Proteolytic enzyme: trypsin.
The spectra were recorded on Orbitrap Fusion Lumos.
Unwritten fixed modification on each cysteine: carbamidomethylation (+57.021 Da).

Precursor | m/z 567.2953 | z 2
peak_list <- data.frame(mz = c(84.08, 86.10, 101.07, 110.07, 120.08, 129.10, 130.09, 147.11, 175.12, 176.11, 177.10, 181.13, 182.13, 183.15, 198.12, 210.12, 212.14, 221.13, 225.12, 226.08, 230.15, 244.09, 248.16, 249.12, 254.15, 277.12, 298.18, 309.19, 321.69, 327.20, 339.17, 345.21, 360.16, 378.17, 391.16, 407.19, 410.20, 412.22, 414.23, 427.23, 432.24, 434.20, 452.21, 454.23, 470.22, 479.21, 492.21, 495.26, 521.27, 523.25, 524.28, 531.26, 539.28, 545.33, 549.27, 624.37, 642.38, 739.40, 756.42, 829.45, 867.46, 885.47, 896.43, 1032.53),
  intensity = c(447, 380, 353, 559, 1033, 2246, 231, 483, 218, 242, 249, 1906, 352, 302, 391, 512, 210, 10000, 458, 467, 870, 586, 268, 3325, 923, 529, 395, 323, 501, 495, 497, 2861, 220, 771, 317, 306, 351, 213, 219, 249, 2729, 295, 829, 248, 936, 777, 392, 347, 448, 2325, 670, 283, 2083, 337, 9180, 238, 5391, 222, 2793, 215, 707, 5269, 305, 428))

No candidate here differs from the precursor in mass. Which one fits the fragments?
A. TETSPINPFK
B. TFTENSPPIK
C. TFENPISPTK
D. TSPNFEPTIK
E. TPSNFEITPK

C fits best. How many b and y ions match? 2 for A, 5 for B, 13 for C, 2 for D and 3 for E.

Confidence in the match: almost certain
Marked peaks: [(221.13, "a2"), (642.38, "y6"), (885.47, "y8"), (249.12, "b2"), (345.21, "y3"), (756.42, "y7"), (432.24, "y4"), (129.10, "y1-H2O"), (120.08, "imm F"), (230.15, "y2-H2O"), (378.17, "b3"), (867.46, "y8-H2O"), (244.09, "internal-EN"), (277.12, "internal-FE"), (321.69, "y6²⁺"), (327.20, "y3-H2O"), (147.11, "y1"), (226.08, "internal-EN-H2O"), (84.08, "imm K-NH3"), (1032.53, "y9"), (298.18, "internal-PIS"), (492.21, "b4"), (86.10, "imm L/I"), (545.33, "y5"), (391.16, "internal-FEN"), (248.16, "y2"), (454.23, "internal-ENPI"), (624.37, "y6-H2O"), (130.09, "y1-NH3"), (739.40, "y7-NH3"), (360.16, "b3-H2O"), (414.23, "y4-H2O"), (412.22, "internal-NPIS")]